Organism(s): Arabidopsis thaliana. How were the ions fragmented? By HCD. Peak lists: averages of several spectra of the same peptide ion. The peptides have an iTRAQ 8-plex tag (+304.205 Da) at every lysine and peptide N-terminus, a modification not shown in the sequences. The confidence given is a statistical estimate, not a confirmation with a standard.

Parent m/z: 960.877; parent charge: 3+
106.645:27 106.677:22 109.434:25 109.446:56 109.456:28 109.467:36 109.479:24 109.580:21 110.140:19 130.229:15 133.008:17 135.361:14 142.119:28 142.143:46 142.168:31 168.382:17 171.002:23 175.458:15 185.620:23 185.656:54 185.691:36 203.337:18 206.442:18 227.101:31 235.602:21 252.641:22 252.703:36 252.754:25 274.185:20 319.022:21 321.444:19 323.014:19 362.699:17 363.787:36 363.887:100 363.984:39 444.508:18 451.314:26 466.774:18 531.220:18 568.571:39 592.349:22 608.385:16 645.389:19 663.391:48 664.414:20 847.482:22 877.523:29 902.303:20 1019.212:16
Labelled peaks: y1 451.31; b3 592.35; b4-H2O 645.39; b4 663.39; b6 847.48; y5 877.52
Putative peptide: LSSAPSLPEVQLSQYVPSLEK, probability 0.90
Molecular formula: C116[13C]14H214N30[15N]2O40
Monoisotopic mass: 2879.6105 Da
Explained intensity: 12%
Bond coverage: 5 of 20
Species: Arabidopsis thaliana
Order taken from the database: L1-S3, P5-S6, L7-V16, P17-E20